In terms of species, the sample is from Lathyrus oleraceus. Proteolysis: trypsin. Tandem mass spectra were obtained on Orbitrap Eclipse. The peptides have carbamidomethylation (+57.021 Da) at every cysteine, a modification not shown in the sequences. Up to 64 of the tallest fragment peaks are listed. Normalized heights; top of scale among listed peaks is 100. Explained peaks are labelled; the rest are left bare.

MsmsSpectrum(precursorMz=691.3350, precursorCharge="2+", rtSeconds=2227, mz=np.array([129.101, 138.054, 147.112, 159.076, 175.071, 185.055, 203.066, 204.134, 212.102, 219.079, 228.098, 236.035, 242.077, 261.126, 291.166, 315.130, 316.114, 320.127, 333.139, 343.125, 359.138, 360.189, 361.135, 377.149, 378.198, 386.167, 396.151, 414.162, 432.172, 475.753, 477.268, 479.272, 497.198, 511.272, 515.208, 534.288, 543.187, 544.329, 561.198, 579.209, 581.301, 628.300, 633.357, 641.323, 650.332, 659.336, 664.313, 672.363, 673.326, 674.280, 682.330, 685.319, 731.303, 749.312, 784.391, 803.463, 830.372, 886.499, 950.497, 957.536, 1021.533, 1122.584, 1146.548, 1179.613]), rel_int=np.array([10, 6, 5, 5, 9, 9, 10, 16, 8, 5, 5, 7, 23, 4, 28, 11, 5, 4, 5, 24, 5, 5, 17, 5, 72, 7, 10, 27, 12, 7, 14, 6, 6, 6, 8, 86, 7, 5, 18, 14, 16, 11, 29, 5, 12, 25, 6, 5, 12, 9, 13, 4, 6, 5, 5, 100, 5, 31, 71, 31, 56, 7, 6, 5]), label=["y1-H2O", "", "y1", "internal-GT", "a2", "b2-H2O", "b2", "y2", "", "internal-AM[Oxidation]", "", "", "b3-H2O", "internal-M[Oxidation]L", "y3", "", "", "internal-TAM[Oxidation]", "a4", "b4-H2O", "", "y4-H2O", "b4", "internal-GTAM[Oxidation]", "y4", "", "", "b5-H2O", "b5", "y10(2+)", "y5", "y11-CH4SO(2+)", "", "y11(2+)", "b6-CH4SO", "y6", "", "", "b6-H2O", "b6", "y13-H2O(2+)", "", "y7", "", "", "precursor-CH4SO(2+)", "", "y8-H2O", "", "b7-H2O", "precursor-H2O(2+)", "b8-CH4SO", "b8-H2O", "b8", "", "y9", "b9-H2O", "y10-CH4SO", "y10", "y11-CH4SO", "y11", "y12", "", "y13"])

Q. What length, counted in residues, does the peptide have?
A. A total of 15 residues.

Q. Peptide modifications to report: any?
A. Yes, it is modified: oxidation on M6.

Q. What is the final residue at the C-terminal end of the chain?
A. Lysine (K)

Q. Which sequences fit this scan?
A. DSGTAM[Oxidation]LGVGVSSGK
Reliability: 99%

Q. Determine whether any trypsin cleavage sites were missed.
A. No site was missed.

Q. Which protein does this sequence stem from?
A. Cell division protein FtsZ 1 (KIW84_054861, A0A9D5AKN3, Pisum sativum), residues 279 to 293 (not unique: other genes encoding it, 2).

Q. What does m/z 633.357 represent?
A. The identity of the m/z 633.357 peak is y7: the last 7 residues (VGVSSGK), charge 1+.

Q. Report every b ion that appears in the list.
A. b2, b4, b5, b6 and b8.